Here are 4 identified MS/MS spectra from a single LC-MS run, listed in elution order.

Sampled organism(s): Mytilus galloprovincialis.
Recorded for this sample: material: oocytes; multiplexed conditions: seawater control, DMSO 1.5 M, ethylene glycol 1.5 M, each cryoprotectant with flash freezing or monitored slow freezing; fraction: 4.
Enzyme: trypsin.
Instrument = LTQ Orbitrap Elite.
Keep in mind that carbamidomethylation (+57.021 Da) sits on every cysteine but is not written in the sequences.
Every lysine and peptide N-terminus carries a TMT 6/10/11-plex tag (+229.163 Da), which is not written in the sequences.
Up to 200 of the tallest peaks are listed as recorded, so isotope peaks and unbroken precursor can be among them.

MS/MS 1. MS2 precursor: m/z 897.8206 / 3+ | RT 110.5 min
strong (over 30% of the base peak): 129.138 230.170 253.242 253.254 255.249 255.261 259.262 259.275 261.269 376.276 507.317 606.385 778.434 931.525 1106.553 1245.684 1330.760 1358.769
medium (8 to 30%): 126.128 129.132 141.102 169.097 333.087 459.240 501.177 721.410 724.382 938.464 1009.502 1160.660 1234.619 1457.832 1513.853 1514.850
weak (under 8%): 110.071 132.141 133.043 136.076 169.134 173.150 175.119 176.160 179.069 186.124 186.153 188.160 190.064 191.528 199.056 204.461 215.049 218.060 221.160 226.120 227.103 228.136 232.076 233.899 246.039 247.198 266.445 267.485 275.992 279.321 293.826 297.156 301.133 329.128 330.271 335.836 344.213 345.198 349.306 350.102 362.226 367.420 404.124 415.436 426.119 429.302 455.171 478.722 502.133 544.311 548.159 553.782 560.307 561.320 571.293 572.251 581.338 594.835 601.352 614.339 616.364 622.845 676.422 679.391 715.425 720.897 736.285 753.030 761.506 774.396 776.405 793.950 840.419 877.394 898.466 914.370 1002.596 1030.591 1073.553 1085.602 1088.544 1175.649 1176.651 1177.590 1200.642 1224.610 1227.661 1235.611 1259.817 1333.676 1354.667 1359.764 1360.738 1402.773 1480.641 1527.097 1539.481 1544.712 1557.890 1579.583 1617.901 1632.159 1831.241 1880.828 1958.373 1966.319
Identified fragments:
376.28 → y1 +K
507.32 → y2 +M
606.39 → y3 +V
721.41 → y4 +D
778.43 → y5 +G
938.46 → y6 +C
1009.50 → y7 +A
1106.55 → y8 +P
553.78 → y8^2
1177.59 → y9 +A
1234.62 → y10 +G
1333.68 → y11 +V
344.21 → b1 +N
459.24 → b2 +D
931.53 → b4 +KD
1030.59 → b5 +V
544.31 → b6^2 +G
594.84 → b7^2 +T
1245.68 → b8 +G
1358.77 → b9 +L
1457.83 → b10 +V
1514.85 → b11 +G
1088.54 → y8-H2O
614.34 → b8-H2O^2
1002.60 → a5
226.12 → internal GAP
228.14 → internal VGA
297.16 → internal GAPA
329.13 → internal PAC
333.09 → internal CGD
404.12 → internal ACGD
501.18 → internal PACGD
133.04 → immonium C(cam)
230.17 → tag ion
126.13 → tag reporter
129.13 → tag reporter
129.14 → tag reporter
1235.61 → y10 isotope
1359.76 → b9 isotope
Leading candidate: NDKDVGTGLVGAPACGDVMK - 0.99
Mods: only the fixed ones | Protein: Iron-sulfur cluster assembly enzyme ISCU (MGAL_10B042676, A0A8B6FDW2) | Position in protein: 51-70 | Stretches of unproven order: K3-D4

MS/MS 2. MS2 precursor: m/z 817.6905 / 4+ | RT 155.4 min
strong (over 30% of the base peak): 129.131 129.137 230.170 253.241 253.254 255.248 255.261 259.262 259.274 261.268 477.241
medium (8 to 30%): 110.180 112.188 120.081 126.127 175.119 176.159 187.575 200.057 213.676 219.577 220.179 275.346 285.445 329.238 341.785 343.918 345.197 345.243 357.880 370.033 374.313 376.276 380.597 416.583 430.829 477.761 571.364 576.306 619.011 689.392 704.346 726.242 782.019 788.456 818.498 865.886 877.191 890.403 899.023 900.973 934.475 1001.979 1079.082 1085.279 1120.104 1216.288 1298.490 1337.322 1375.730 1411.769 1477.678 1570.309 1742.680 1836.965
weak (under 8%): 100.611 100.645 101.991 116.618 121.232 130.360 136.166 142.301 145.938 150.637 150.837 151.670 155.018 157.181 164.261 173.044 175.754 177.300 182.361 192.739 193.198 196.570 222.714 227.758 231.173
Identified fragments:
175.12 → y1 +R
477.24 → y5
576.31 → y6 +V
689.39 → y7 +L
345.20 → y7^2
788.46 → y8 +V
329.24 → b1 +V
704.35 → b4 +MED
890.40 → b6 +AD
230.17 → tag ion
126.13 → tag reporter
129.13 → tag reporter
129.14 → tag reporter
231.17 → tag ion isotope
Leading candidate: VMEDADM(ox)KKEEIDEIVLVGGSTR - 0.90
Mods: oxidation on M7 | Stretches of unproven order: M2-D4, A5-D6, M7-I15, G19-T22

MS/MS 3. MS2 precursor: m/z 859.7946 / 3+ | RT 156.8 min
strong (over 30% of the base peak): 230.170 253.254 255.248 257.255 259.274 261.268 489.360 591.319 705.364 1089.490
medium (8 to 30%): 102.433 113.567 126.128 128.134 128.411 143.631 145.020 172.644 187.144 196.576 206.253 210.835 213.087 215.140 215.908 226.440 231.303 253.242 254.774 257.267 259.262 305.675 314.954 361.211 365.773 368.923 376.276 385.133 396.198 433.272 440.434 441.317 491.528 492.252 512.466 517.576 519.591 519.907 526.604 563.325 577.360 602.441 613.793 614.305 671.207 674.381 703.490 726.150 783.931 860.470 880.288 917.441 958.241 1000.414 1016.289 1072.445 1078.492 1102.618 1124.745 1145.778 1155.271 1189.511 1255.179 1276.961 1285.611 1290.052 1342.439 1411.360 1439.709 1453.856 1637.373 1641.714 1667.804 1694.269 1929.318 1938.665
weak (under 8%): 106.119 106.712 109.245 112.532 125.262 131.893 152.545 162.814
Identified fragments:
376.28 → y1 +K
489.36 → y2 +L
602.44 → y3 +I
703.49 → y4 +T
361.21 → b1 +M
492.25 → b2 +M
591.32 → b3 +V
705.36 → b4 +N
917.44 → b6 +PD
1089.49 → b8 +GD
1285.61 → b10-H2O
563.33 → a3
385.13 → internal PDGD
230.17 → tag ion
126.13 → tag reporter
128.13 → tag reporter
Leading candidate: MMVNPDGDITITNDGATILK - 0.99
Mods: only the fixed ones | Protein: T-complex protein 1 subunit epsilon (MGAL_10B076912, A0A8B6BGH3) | Position in protein: 60-79 | Stretches of unproven order: P5-D6, G7-D8, I9-A16

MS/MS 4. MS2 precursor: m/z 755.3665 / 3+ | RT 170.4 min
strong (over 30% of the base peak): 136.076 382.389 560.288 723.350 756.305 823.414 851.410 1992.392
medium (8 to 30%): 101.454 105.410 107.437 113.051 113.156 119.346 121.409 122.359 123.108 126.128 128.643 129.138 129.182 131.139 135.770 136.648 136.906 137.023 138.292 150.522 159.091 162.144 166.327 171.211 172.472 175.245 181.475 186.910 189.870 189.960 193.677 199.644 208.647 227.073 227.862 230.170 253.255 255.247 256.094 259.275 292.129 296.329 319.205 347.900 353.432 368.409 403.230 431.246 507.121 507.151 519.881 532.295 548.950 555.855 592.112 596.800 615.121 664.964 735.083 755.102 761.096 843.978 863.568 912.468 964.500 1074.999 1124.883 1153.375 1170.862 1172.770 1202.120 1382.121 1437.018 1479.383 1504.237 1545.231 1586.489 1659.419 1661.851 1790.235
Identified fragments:
403.23 → y3 +LDR
431.25 → b2 +SN
560.29 → b3 +E
723.35 → b4 +Y
851.41 → b5 +Q
964.50 → b6 +L
823.41 → y6-H2O
532.30 → a3
136.08 → immonium Y
230.17 → tag ion
126.13 → tag reporter
129.14 → tag reporter
131.14 → tag reporter
Leading candidate: SNEYQLIDCAQYFLDR - 0.90
Mods: only the fixed ones | Protein: Guanine nucleotide-binding protein G(s) subunit alpha (MGAL_10B058888, A0A8B6HDX4) | Position in protein: 152-167 | Stretches of unproven order: S1-N2, I7-F13, L14-R16